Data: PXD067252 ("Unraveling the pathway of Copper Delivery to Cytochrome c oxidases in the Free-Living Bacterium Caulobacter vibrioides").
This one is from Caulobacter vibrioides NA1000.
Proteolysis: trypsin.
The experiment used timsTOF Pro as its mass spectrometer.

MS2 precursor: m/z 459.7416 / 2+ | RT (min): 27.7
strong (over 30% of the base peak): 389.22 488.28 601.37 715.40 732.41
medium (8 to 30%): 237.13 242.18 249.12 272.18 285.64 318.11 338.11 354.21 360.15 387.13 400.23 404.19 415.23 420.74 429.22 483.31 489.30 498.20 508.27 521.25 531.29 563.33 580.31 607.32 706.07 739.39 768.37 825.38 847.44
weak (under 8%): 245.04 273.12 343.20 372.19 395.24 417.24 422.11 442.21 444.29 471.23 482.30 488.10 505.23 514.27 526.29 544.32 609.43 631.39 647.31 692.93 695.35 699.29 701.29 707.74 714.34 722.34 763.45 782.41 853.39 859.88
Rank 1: ADMIVVDR 0.99
Molecular formula: C38H67N11O13S
Backbone bonds with an ion: 5 of 7
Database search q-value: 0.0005
From protein: 1-acyl-sn-glycerol-3-phosphate acyltransferase (CCNA_02302, A0A0H3CA30)
Protein positions: 114-121
Species: Caulobacter vibrioides
Residues whose order the peaks leave open: V6-R8
What each peak is: 389.22 = y3 | 488.28 = y4 | 601.37 = y5 | 732.41 = y6 | 847.44 = y7 | 318.11 = b3 | 273.12 = y2-NH3 | 372.19 = y3-NH3